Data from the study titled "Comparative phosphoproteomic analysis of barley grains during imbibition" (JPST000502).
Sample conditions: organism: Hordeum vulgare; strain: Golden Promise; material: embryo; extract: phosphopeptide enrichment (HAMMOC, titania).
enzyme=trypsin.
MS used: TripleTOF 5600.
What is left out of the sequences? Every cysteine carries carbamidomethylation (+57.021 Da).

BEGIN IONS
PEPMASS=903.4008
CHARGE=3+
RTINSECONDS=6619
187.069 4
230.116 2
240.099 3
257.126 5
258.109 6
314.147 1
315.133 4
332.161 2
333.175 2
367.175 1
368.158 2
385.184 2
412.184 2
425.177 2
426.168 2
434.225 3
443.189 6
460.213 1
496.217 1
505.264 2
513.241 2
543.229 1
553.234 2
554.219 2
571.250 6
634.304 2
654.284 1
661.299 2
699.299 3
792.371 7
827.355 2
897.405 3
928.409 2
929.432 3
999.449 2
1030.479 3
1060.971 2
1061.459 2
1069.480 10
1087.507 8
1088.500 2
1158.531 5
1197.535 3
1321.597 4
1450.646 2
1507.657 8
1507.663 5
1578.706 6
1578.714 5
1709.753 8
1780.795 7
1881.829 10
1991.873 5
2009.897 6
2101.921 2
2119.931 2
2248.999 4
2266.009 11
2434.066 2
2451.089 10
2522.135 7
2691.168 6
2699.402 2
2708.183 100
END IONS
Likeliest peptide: DAAGQQQQTAMAGEYAGTHGTEATGEK - near certain, 99%
Modified residues: none
Calculated monoisotopic mass: 2707.1780 Da
Mass error: +0.9 ppm
Explained intensity: 89%
Cleavages seen: 22 of 26
Observed mass: 2707.181 Da
Residues the ladder does not order: D1-A2, G20-T21, G25-K27
Explained peaks:
* 187.069 = b2
* 230.116 = a3
* 240.099 = b3-H2O
* 257.126 = QQ internal
* 258.109 = b3
* 314.147 = GQQ internal
* 315.133 = b4
* 333.175 = y3
* 367.175 = AGTH internal
* 385.184 = QQQ internal
* 425.177 = b5-H2O
* 426.168 = b5-NH3
* 434.225 = y4
* 443.189 = b5
* 505.264 = y5
* 513.241 = QQQQ internal
* 553.234 = b6-H2O
* 554.219 = b6-NH3
* 571.250 = b6
* 634.304 = y6
* 661.299 = y13++
* 699.299 = b7
* 792.371 = y8
* 827.355 = b8
* 897.405 = precursor-H2O+++
* 928.409 = b9
* 929.432 = y9
* 999.449 = b10
* 1030.479 = y10
* 1060.971 = y21-NH3++
* 1069.480 = y21++
* 1087.507 = y11
* 1158.531 = y12
* 1197.535 = y23++
* 1321.597 = y13
* 1450.646 = y14
* 1507.663 = y15
* 1578.706 = y16
* 1709.753 = y17
* 1780.795 = y18
* 1881.829 = y19
* 1991.873 = y20-H2O
* 2009.897 = y20
* 2119.931 = y21-H2O
* 2248.999 = y22-NH3
* 2266.009 = y22
* 2434.066 = y24-NH3
* 2451.089 = y24
* 2522.135 = y25
* 2708.183 = precursor